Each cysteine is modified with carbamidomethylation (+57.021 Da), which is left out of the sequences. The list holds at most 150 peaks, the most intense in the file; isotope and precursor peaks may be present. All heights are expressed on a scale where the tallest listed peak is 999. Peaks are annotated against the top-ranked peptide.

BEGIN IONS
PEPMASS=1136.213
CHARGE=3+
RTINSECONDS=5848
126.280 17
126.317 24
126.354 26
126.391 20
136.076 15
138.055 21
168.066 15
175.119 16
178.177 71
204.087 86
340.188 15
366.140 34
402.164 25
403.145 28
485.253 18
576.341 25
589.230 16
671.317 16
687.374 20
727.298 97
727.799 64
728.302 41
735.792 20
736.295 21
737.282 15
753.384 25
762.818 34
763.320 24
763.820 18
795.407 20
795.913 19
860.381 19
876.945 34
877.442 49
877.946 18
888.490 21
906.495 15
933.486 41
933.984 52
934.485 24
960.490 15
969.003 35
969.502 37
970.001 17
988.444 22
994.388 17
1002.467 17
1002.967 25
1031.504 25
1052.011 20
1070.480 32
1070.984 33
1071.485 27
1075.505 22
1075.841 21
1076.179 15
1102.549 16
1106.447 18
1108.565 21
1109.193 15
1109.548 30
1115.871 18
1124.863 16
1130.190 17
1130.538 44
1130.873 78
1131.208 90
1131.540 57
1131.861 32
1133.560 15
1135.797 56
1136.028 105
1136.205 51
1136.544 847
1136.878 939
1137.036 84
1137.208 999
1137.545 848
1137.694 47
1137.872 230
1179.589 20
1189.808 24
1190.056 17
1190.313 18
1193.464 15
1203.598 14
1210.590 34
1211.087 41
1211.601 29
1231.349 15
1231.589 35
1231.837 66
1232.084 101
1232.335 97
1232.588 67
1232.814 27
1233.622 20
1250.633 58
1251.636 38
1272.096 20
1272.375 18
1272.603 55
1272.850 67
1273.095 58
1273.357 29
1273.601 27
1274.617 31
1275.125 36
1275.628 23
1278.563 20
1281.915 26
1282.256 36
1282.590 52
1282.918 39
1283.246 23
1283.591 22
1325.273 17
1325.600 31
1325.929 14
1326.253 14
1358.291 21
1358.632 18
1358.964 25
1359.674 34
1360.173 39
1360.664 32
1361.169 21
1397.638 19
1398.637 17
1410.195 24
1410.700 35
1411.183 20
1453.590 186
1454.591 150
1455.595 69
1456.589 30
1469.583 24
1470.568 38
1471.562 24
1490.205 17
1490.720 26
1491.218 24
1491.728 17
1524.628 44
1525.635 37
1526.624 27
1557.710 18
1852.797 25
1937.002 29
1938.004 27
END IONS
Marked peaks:
175.119  y1
1002.467  y19^2
1002.967  y19^2 13C
1052.011  y20^2
1130.538  p-NH3^3
1130.873  p-NH3^3 13C
1131.208  p-NH3^3 13C2
1131.540  p-NH3^3 13C3
1136.205  p^3
1210.590  y23^2
1211.087  y23^2 13C
1250.633  y12-CH4SO
1251.636  y12-CH4SO 13C
1274.617  y24^2
1275.125  y24^2 13C
1275.628  y24^2 13C2
1359.674  y26^2
1360.173  y26^2 13C
1360.664  y26^2 13C2
1361.169  y26^2 13C3
1410.195  y27^2
1410.700  y27^2 13C
1490.205  y28^2
Proposed sequence: LADQCTGLQGFLVFHSFGGGTGSGFTSLLM[Oxidation]ER
Probability: 90%
Other possibilities: none found
Modified residues: oxidation on M30 | Molecular formula: C150H228N40O47S2 | Calculated mass: 3405.6122 Da | Share of listed intensity explained: 10% | Cleavages seen: 8 of 31 | Precursor neutral mass: 3405.617 Da | Order taken from the database: L1-Q4, G7-L8, G10-L12, F14-E31

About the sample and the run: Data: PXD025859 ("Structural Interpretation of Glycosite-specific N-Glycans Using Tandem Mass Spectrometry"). The sample: organism: Mus musculus; material: brain; treatment: sialidase. The protease used was trypsin. Acquired on Orbitrap Fusion Lumos with HCD.